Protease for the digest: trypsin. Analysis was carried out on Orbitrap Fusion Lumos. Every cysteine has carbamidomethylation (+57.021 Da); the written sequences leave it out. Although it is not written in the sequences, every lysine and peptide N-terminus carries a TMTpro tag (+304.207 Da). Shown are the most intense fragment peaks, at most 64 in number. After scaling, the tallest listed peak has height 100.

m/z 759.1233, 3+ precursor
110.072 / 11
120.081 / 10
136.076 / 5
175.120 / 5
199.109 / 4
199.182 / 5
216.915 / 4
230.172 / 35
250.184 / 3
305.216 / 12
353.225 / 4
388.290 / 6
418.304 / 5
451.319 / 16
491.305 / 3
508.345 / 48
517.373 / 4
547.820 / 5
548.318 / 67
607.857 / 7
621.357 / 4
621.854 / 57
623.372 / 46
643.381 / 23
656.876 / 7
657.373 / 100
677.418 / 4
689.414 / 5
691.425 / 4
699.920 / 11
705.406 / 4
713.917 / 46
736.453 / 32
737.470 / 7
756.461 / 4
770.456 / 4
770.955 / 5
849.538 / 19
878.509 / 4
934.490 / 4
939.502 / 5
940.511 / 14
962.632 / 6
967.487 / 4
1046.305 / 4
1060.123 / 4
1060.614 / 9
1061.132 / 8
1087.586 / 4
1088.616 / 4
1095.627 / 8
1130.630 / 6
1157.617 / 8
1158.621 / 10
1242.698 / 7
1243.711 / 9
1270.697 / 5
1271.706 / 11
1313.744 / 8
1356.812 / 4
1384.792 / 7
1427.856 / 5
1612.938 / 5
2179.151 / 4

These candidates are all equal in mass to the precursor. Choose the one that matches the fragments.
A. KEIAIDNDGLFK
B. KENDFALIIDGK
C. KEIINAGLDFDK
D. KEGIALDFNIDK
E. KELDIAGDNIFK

The answer is KENDFALIIDGK, option B. Counting the matched b and y ions gives 2 for A, 15 for B, 2 for C, 2 for D and 2 for E.

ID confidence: 99%
Matched peaks: imm F (120.08); intact tag (305.22); y1 (451.32); y2 (508.35); b4++ (548.32); b5++ (621.85); y3 (623.37); b6++ (657.37); y10++ (705.41); b7++ (713.92); y4 (736.45); b8++ (770.46); b8++ isotope (770.96); y5 (849.54); y6 (962.63); b4 (1095.63); b5 (1242.70); b5 isotope (1243.71); b6 (1313.74)